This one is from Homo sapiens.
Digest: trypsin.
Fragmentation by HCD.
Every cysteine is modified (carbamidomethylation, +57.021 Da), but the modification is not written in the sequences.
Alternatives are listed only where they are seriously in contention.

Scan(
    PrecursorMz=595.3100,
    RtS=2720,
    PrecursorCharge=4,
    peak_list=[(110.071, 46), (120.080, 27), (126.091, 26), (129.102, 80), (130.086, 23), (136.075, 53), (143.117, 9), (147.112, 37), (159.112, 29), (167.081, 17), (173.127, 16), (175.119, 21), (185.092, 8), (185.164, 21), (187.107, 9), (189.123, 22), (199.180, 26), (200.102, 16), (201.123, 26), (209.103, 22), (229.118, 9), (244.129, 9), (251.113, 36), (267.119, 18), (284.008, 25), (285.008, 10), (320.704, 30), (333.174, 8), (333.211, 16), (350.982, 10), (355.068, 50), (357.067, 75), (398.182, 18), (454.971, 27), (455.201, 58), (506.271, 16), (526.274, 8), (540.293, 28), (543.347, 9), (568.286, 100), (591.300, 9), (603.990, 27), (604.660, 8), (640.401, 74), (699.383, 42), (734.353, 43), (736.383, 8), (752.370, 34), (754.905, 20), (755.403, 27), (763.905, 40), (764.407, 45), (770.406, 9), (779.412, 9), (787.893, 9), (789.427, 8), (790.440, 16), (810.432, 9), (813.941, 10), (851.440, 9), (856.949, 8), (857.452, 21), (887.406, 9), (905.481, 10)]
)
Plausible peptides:
* (+43.01)-AHFGLPSVEAEDKEGKPPISVK (strong)
PTMs: carbamylation on the N-terminus
Theoretical neutral mass: 2377.2278 Da
Share of listed intensity explained: 35%
Bonds covered: 9 of 21
Source protein: AP-1 complex subunit mu-1 (AP1M1, Q9BXS5)
Species: Homo sapiens
Labelled peaks:
129.102 y1-H2O
640.401 y6
110.071 immonium H
764.407 y14++ isotope
699.383 y13++
763.905 y14++
147.112 y1
320.704 y6++
755.403 y21+++
603.990 y17+++
120.080 immonium F
130.086 y1-NH3
754.905 y14-H2O++
333.211 y3
905.481 y17++
543.347 y5
856.949 y16++